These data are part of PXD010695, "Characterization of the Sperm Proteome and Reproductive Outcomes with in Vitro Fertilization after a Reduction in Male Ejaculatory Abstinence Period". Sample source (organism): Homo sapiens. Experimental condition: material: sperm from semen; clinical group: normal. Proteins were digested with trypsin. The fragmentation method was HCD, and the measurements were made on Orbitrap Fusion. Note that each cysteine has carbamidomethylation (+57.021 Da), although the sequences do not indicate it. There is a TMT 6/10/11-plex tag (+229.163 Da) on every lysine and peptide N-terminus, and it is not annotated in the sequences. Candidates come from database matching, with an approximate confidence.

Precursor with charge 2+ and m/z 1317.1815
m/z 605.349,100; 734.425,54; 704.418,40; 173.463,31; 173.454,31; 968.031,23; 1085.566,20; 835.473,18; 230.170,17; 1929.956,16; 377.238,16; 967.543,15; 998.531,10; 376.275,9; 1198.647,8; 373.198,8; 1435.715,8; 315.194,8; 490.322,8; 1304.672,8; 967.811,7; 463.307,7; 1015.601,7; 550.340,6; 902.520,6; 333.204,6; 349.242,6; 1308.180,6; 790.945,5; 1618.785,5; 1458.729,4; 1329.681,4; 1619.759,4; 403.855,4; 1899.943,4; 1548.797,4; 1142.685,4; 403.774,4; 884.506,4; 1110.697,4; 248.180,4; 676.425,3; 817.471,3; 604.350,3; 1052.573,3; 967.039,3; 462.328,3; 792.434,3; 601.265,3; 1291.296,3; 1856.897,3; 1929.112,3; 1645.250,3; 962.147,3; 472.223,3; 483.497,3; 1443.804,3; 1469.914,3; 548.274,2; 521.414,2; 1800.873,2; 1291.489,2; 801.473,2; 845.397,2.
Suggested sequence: FIDVPTLCEMLSYTPSSSK
How sure: near certain
Modifications: only the fixed ones; Precursor error: -1.9 ppm; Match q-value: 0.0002; Protein: Mannose-6-phosphate isomerase (MPI, P34949); Observed mass: 2632.348 Da
What each peak is: 230.17: intact tag | 349.24: a1+ | 376.28: y1+ | 377.24: b1+ | 462.33: a2+ | 463.31: y2+ | 472.22: internal PTLC | 490.32: b2+ | 550.34: y3+ | 601.27: internal PTLCE | 605.35: b3+ | 676.43: a4+ | 704.42: b4+ | 734.43: y5+ | 801.47: b5+ | 835.47: y6+ | 884.51: b6-H2O+ | 902.52: b6+ | 998.53: y7+ | 1015.60: b7+ | 1085.57: y8+ | 1198.65: y9+ | 1304.67: b9+ | 1308.18: parent-H2O++ | 1329.68: y10+ | 1435.72: b10+ | 1458.73: y11+ | 1548.80: b11+ | 1899.94: b14+ | 1929.96: y15+